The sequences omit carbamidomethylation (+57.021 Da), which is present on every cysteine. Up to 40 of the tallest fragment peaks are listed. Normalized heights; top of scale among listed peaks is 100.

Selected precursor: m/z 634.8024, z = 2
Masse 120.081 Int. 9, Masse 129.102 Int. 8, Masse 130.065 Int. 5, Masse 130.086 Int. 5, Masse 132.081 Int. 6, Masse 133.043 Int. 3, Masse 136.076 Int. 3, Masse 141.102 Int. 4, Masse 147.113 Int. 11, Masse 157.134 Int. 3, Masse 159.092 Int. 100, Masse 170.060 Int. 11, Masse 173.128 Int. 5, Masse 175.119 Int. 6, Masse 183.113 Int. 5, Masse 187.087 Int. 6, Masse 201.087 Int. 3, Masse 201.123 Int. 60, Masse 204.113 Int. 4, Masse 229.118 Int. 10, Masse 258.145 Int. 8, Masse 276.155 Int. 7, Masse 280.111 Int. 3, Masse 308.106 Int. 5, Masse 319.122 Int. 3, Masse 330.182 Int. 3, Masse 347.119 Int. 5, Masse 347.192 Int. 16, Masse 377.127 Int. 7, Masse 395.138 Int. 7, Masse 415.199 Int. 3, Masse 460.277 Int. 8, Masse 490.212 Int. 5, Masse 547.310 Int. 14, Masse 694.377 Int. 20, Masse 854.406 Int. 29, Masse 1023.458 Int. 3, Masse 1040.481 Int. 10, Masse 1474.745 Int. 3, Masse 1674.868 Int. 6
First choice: DLWCFSLAEK
Assignment confidence: 99%
Other candidates: n/a
Calculated mass: 1267.5907 Da
Explained intensity: 83%
Bonds covered: 8 of 9
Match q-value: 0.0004
Order not fixed by the main ion series: D1-L2
Assigned peaks:
Masse 120.081 Int. 9 "immonium F", Masse 129.102 Int. 8 "y1-18", Masse 130.065 Int. 5 "none", Masse 130.086 Int. 5 "y1-17", Masse 132.081 Int. 6 "none", Masse 133.043 Int. 3 "immonium C(cam)", Masse 136.076 Int. 3 "none", Masse 141.102 Int. 4 "none", Masse 147.113 Int. 11 "y1", Masse 157.134 Int. 3 "none", Masse 159.092 Int. 100 "immonium W", Masse 170.060 Int. 11 "none", Masse 173.128 Int. 5 "none", Masse 175.119 Int. 6 "none", Masse 183.113 Int. 5 "none", Masse 187.087 Int. 6 "none", Masse 201.087 Int. 3 "int AE", Masse 201.123 Int. 60 "a2", Masse 204.113 Int. 4 "none", Masse 229.118 Int. 10 "b2", Masse 258.145 Int. 8 "y2-18", Masse 276.155 Int. 7 "y2", Masse 280.111 Int. 3 "int CF-28", Masse 308.106 Int. 5 "int CF", Masse 319.122 Int. 3 "int WC-28", Masse 330.182 Int. 3 "none", Masse 347.119 Int. 5 "int WC", Masse 347.192 Int. 16 "y3", Masse 377.127 Int. 7 "int CFS-18", Masse 395.138 Int. 7 "int CFS", Masse 415.199 Int. 3 "b3", Masse 460.277 Int. 8 "y4", Masse 490.212 Int. 5 "none", Masse 547.310 Int. 14 "y5", Masse 694.377 Int. 20 "y6", Masse 854.406 Int. 29 "y7", Masse 1023.458 Int. 3 "y8-17", Masse 1040.481 Int. 10 "y8", Masse 1474.745 Int. 3 "none", Masse 1674.868 Int. 6 "none"

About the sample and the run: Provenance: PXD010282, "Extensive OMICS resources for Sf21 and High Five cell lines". The study covers Spodoptera frugiperda and Trichoplusia ni. Sample conditions: strain: Sf21; material: cells; extract: tryptic peptides, high pH reversed-phase prefractionated; method: MaxQuant Andromeda peak list, HCD FTMS. Digested with trypsin. Note that fragments of known charge are reported as if singly charged.